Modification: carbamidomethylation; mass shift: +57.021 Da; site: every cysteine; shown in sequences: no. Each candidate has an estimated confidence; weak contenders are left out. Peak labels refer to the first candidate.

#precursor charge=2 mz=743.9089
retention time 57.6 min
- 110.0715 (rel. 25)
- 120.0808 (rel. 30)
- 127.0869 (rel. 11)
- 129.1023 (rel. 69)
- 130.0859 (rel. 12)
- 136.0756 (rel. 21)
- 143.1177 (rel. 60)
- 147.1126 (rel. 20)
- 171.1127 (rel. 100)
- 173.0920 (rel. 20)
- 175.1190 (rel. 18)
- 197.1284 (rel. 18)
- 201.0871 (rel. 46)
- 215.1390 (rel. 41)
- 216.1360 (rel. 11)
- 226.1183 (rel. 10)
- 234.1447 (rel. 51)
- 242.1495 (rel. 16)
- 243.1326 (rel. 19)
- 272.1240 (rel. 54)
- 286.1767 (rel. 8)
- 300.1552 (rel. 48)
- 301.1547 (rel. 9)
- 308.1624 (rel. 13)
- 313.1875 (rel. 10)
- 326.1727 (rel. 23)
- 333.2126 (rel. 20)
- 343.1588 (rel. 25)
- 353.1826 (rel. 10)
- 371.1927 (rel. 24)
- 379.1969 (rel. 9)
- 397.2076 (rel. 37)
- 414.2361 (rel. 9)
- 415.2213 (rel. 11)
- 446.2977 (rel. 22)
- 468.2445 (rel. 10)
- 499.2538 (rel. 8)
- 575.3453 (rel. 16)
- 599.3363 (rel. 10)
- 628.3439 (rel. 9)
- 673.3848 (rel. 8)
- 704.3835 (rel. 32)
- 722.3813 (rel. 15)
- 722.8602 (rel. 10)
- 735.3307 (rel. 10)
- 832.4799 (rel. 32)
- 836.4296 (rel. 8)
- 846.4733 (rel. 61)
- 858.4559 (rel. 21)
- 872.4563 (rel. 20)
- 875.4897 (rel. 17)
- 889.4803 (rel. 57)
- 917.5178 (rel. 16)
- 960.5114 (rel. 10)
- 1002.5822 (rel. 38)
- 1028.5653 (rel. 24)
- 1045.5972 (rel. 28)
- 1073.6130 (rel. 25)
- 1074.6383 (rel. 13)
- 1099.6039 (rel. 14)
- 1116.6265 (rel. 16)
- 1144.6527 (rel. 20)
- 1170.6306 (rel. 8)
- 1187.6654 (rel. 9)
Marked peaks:
ion	m/z
y1	147.11
y2	234.14
y3	333.21
y4	446.30
y5	575.35
y6	704.38
y7	875.49
y9	1045.60
y10	1116.63
y11	1187.67
b2	171.11
b3	300.16
b4	371.19
b6	499.25
y1-H2O	129.10
y1-NH3	130.09
y2-H2O	216.14
y7-NH3	858.46
y9-NH3	1028.57
y10-NH3	1099.60
y11-NH3	1170.63
b4-H2O	353.18
a2	143.12
int(AGI)	242.15
int(AEA)	272.12
int(AAGI)	313.19
int(AEAA)	343.16
int(IK[Carbamyl]E)	414.24
Peptide matches:
1. VAEAAGIK[Carbamyl]EELVSK, 0.90
Elemental formula: C64H111N17O23
Theoretical neutral mass: 1485.8039 Da
Measured neutral mass: 1485.803 Da

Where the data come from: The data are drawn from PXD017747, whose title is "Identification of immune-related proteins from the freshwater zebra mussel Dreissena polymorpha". The biological source of the sample is Dreissena polymorpha. Digestion: trypsin. MS used: Q Exactive HF.